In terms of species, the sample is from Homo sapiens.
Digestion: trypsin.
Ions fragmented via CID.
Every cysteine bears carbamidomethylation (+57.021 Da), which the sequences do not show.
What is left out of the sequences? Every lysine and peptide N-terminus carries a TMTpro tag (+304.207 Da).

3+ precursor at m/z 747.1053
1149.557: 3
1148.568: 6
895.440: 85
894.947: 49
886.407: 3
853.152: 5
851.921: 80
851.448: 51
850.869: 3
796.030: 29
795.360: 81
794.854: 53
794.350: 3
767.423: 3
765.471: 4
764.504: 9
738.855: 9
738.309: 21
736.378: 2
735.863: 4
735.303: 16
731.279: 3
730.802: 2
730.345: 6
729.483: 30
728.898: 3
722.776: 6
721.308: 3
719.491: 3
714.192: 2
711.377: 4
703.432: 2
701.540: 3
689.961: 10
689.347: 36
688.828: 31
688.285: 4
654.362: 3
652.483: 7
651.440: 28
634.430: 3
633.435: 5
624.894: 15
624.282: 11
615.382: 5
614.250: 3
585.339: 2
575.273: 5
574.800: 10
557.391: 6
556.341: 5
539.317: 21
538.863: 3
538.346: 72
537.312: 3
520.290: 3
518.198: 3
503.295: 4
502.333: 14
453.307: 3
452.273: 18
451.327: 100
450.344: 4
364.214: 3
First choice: LSTANDEIVEVLLSK
Confidence in the match: 70%
Also possible: anything else (confidence 30%)
Measured neutral mass: 2238.294 Da
Ion assignments:
451.327,y1
538.346,y2
633.435,y3-H2O
634.430,y3-NH3
651.440,y3
764.504,y4
1148.568,b8
1149.557,b8 iso1